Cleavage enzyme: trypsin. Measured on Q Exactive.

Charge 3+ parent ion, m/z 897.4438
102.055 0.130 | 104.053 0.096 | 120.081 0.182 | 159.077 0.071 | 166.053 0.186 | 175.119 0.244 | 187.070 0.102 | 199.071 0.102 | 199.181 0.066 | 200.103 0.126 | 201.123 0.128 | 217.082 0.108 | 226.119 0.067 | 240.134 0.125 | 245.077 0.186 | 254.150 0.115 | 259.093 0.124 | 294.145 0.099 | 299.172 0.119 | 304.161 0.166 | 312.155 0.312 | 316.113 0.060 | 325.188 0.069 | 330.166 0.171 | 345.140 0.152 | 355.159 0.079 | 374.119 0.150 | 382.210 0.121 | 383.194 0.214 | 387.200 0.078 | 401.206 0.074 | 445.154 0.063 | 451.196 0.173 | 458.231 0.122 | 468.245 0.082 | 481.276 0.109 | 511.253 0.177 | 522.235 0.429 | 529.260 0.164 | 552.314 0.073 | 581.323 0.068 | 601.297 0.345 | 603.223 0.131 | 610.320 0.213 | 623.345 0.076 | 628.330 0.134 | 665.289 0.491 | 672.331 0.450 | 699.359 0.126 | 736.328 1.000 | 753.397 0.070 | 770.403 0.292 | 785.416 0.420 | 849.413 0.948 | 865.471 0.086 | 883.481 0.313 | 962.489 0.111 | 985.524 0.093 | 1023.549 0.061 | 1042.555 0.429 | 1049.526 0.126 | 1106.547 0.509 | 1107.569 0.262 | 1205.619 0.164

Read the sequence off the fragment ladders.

At charge 3+, a precursor m/z of 897.4438 gives a neutral mass of 2689.310 Da.

y series, C-terminal residue first, counted from water plus a proton (19.018):
y1 175.119: +156.101 = R
y2 304.161: +129.042 = E
y3 451.196: +147.035 = M(+15.99)
y4 522.235: +71.039 = A
y5 665.289: +143.054 = E(+14.02)
y6 736.328: +71.039 = A
y7 849.413: +113.085 = L/I
y8 962.489: +113.076 = L/I
y9 1049.526: +87.037 = S
y10 1106.547: +57.021 = G
y11 1205.619: +99.072 = V
Gap between the last y ion and the whole peptide (MH+): 1484.70 = an unresolved gap

b ladder (N-terminus first), start = proton (1.007):
b2 217.082: +216.075 = perhaps C + L/I, or D + T, or E + S (order unknown)
b3 330.166: +113.084 = L/I
b4 401.206: +71.040 = A
b5 529.260: +128.054 = Q
b6 628.330: +99.070 = V
b7 699.359: +71.029 = A
b8 770.403: +71.044 = A
b9 883.481: +113.078 = L/I

The complement of y 1205.619 lies 602.22 from b 883.481: an unresolved gap

What the steps support is [gap 216.075]LAQVAAL[gap 602.22]VGSLLAE(+14.02)AM(+15.99)ER; they leave the rest open. Read L as L or I.

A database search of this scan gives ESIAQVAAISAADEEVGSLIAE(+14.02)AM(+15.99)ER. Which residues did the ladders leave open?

ES accounts for the 216.075 gap (calc. 216.075).
SAADEE accounts for the 602.22 gap (calc. 602.218).
Peptide mass: 2689.312 Da (calculated).

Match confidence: 0.90
Peak annotations: y1 (175.119), y2 (304.161), y3 (451.196), y4 (522.235), y5 (665.289), y6 (736.328), y7 (849.413), y8 (962.489), y9 (1049.526), y10 (1106.547), y11 (1205.619), b2 (217.082), b3 (330.166), b4 (401.206), b5 (529.260), b6 (628.330), b7 (699.359), b8 (770.403), b9 (883.481), y3-CH4SO (387.200), y5-CH4SO (601.297), y6-CH4SO (672.331), y7-CH4SO (785.416), y9-CH4SO (985.524), y10-CH4SO (1042.555), b2-H2O (199.071), b3-H2O (312.155), b4-H2O (383.194), b5-H2O (511.253), b6-H2O (610.320), b9-H2O (865.471), b11-H2O (1023.549), a1 (102.055), int(SA) (159.077), int(AD) (187.070), int(AQ) (200.103), int(SI) (201.123), int(DE) (245.077), int(EE) (259.093), int(AQV) (299.172), int(ADE) (316.113), int(SAAD) (345.140), int(DEE) (374.119), int(ADEE) (445.154), Imm-M (104.053)